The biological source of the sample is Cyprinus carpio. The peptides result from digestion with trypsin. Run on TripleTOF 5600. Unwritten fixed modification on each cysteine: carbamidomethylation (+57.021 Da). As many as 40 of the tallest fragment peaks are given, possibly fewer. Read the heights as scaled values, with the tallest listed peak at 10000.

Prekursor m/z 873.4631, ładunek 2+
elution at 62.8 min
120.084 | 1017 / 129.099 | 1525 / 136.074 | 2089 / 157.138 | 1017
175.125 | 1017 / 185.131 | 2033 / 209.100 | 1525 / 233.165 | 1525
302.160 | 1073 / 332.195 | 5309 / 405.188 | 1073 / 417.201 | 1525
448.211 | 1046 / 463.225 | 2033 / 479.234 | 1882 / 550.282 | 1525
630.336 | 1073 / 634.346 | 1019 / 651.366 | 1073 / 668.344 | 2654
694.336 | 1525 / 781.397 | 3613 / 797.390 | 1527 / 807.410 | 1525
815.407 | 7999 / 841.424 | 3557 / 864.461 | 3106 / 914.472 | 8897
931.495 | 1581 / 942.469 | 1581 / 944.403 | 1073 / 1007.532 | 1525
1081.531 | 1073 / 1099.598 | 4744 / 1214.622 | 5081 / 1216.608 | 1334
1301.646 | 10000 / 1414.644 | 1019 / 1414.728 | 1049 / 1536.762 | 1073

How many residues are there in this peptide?
16 residues in total.

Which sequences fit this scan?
{"AIFLSDGKVFTTGFSR": "very high"}

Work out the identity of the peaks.
120.084: immonium F, 185.131: b2, 332.195: b3, 668.344: y6, 781.397: y14(2+), 797.390: y7-H2O, 815.407: y7, 864.461: parent-H2O(2+), 914.472: y8, 1099.598: y10, 1214.622: y11, 1301.646: y12, 1414.728: y13